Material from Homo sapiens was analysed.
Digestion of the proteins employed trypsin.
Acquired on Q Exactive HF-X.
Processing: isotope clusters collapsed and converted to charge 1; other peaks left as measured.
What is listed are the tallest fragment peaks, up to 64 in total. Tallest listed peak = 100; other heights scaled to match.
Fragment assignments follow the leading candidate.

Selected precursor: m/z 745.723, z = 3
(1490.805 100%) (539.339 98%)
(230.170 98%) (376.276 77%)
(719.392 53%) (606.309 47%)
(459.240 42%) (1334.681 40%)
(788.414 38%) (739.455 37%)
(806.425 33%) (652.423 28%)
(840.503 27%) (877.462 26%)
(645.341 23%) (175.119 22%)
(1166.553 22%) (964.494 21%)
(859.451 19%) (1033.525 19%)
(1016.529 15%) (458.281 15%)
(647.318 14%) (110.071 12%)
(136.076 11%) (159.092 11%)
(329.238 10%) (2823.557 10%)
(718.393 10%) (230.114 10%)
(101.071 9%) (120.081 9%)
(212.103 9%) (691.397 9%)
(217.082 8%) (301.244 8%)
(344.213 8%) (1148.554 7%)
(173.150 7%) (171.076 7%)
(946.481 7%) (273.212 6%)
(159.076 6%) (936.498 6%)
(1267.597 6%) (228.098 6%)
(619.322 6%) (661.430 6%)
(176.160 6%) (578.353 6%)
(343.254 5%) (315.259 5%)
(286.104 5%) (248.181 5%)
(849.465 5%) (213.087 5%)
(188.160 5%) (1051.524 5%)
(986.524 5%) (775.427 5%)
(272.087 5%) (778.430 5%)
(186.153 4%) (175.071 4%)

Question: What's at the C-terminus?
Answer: That is lysine (K).

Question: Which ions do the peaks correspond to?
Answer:
376.276,y1 +K(+229.16)
539.339,y2 +Y
652.423,y3 +L
739.455,y4 +S
840.503,y5 +T
946.481,y15^2+
344.213,b1 +(+229.16)-N
459.240,b2 +D
606.309,b3 +F
719.392,b4 +L
806.425,b5 +S
877.462,b6 +A
964.494,b7 +S
1051.524,b8 +S
1166.553,b9 +D
1267.597,b10 +T
788.414,b5-18
859.451,b6-18
691.397,a4
778.430,a5
849.465,a6
936.498,a7
159.076,internal-SA
175.071,internal-SS
212.103,internal-TQ-18
217.082,internal-DT
230.114,internal-TQ
101.071,immonium Q
120.081,immonium F
136.076,immonium Y
230.170,tag ion

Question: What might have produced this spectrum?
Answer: (+229.16)-NDFLSASSDTQTSLYK(+229.16)
Conf.: almost certain, 99%

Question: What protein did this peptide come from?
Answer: Hydroxymethylglutaryl-CoA synthase, mitochondrial (HMGCS2, P54868), residues 318 to 333.

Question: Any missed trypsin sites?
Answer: No missed cleavages.